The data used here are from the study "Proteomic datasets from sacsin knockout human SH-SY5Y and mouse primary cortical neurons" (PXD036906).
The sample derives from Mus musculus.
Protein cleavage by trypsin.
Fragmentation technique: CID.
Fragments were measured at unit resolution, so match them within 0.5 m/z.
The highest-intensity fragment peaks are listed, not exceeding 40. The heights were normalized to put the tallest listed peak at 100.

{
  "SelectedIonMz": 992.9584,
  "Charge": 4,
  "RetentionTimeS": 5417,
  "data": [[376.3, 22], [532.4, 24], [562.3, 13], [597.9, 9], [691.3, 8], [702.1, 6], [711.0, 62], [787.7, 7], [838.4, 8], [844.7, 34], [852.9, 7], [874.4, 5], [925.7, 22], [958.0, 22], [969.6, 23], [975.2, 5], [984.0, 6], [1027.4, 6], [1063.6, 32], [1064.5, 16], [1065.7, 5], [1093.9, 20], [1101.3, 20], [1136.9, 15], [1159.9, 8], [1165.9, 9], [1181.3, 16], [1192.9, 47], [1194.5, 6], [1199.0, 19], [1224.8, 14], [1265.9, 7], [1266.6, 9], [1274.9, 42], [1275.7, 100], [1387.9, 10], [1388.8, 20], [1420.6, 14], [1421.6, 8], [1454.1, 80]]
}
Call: [TMT6plex]-GPSSQEDESGGLEDSPDRGAC[Carbamidomethyl]STPEMPQFESVK[TMT6plex] - 90%
PTMs: a TMT 6/10/11-plex tag on the N-terminus, carbamidomethylation on C21 and a TMT 6/10/11-plex tag on K33
Formula: C158[13C]8H260N42[15N]2O64S2
Monoisotopic mass: 3967.8094 Da
Precursor mass error: -1.2 ppm
Explained intensity: 53%
Bonds covered: 12 of 32
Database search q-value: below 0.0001
Protein: Band 4.1-like protein 1 (Epb41l1, Q9Z2H5)
Protein positions: 663-695
Species: Mus musculus
Peak labels: 376.3 = y1, 532.4 = y7²⁺, 562.3 = y3, 597.9 = y8²⁺, 691.3 = y4, 711.0 = y10²⁺, 838.4 = y5, 852.9 = b15²⁺, 1027.4 = y16²⁺, 1063.6 = y7, 1064.5 = y7+i, 1101.3 = b20²⁺, 1181.3 = b21²⁺, 1194.5 = y8, 1224.8 = b22²⁺, 1265.9 = b23-H2O²⁺, 1274.9 = b23²⁺, 1387.9 = b25²⁺, 1420.6 = y10, 1421.6 = y10+i, 1454.1 = b26²⁺